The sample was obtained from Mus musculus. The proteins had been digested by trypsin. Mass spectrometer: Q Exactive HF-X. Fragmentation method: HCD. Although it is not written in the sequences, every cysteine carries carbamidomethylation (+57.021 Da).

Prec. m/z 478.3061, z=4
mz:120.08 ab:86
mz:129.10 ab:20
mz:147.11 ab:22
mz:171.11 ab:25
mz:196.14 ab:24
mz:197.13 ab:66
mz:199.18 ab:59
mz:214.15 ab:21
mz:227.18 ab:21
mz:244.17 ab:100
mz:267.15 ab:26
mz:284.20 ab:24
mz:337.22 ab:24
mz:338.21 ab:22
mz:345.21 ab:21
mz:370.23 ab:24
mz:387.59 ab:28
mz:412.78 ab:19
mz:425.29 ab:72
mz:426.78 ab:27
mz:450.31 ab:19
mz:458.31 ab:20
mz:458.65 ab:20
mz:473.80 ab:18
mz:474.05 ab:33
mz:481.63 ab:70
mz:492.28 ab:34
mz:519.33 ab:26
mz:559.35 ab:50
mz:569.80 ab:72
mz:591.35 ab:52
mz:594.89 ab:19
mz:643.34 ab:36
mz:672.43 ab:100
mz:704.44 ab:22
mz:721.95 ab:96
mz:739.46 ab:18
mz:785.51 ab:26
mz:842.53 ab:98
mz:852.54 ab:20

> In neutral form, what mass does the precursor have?
Computed: 1909.195 Da. Method: (m/z − 1.00728) × 4.

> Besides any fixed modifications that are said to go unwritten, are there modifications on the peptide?
No modification to report.

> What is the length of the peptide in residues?
16 residues in total.

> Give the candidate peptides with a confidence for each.
QILLPFRKPLIVFTPK
Estimated confidence: firm, 99%

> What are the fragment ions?
Imm-F 120.08; y1-H2O+ 129.10; y1+ 147.11; int. IL-CO 199.18; a2+ 214.15; int. IL 227.18; y2+ 244.17; b3-H2O+ 337.22; b3-NH3+ 338.21; y3+ 345.21; b4-H2O+ 450.31; prec-H2O++++ 473.80; prec-NH3++++ 474.05; y12+++ 481.63; y4+ 492.28; y13+++ 519.33; y5+ 591.35; b10-H2O++ 594.89; y6+ 704.44; y12++ 721.95; int. PFRKPL 739.46
Probably co-isolated: LGILDVVVK/2 at m/z 478.31, with b2+ 171.11; b3+ 284.20; y5+ 559.35; y6+ 672.43; y7+ 785.51; y8+ 842.53